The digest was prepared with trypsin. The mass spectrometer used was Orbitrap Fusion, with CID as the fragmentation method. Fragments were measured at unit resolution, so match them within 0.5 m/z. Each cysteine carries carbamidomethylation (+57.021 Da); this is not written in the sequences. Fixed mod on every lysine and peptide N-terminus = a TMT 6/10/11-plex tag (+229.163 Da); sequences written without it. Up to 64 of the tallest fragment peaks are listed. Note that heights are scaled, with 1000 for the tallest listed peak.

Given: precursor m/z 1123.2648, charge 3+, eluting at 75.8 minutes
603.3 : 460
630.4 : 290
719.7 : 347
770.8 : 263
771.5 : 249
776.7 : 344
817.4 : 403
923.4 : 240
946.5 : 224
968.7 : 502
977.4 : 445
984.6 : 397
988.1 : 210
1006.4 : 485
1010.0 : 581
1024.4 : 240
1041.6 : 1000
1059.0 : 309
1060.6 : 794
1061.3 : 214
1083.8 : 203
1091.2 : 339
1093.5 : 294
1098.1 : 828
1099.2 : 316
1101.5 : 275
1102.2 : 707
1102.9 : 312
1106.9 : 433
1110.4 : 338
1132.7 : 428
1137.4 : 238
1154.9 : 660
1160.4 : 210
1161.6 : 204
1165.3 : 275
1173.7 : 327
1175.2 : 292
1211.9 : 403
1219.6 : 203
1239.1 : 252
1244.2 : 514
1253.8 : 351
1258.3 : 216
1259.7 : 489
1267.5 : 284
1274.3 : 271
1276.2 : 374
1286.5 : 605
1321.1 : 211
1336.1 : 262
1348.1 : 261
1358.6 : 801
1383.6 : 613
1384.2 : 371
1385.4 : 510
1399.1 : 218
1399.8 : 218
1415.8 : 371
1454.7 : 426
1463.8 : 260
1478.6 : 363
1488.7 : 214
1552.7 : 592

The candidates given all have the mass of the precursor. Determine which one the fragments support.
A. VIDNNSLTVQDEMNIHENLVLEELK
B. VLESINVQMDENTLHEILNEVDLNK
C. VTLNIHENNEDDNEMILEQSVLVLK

It's B: VLESINVQMDENTLHEILNEVDLNK.

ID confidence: 0.99
Ion assignments: y3 (603.3), b5 (771.5), y5 (817.4), y6 (946.5), b15++ (977.4), b7 (984.6), b16++ (1041.6), y7 (1060.6), b17++ (1098.1), b18++ (1154.9), y8 (1173.7), b19++ (1211.9), b20-NH3++ or b20-H2O++ (1267.5), b20++ (1276.2), y9 (1286.5), b10 (1358.6), b22++ (1383.6), y22++ (1399.1), y10 (1415.8), y23++ (1463.8), y11 (1552.7)